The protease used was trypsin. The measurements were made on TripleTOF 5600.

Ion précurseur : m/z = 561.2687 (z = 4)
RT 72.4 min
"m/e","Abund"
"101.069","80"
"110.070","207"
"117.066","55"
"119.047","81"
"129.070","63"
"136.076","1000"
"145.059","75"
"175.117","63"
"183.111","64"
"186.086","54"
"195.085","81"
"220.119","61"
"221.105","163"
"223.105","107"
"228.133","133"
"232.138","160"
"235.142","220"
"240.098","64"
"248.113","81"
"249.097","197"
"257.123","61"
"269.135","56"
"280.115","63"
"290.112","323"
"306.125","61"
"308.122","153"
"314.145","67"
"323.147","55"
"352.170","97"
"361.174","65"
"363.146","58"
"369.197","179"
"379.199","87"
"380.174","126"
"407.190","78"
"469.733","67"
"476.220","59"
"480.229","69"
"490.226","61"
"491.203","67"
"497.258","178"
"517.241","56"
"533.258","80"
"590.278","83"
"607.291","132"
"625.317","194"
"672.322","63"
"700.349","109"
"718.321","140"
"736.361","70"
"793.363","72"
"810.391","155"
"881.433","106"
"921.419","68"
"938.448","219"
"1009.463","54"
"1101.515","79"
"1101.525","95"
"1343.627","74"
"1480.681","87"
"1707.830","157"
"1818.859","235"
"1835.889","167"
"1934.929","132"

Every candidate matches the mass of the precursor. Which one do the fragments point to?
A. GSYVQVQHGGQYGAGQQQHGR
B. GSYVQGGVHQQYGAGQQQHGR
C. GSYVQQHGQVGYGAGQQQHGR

A

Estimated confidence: confident, 99%
Annotation: imm(Q) (101.069) | imm(H) (110.070) | a2 (117.066) | imm(Y) (136.076) | b2 (145.059) | y1 (175.117) | internal GQ (186.086) | internal HG (195.085) | internal VQ (228.133) | y2 (232.138) | internal QQ (257.123) | b3-H2O (290.112) | b3 (308.122) | internal GQQ (314.145) | internal QHG (323.147) | y3-NH3 (352.170) | y3 (369.197) | a4 (379.199) | b4 (407.190) | y9^2+ (469.733) | y4-NH3 (480.229) | y4 (497.258) | b5-H2O (517.241) | y5 (625.317) | y13^2+ (672.322) | y6-NH3 (736.361) | y7-NH3 (793.363) | y7 (810.391) | y8 (881.433) | y9-NH3 (921.419) | y9 (938.448) | y10 (1101.515) | y13 (1343.627) | y14 (1480.681) | y16 (1707.830) | y17-NH3 (1818.859) | y17 (1835.889) | y18 (1934.929)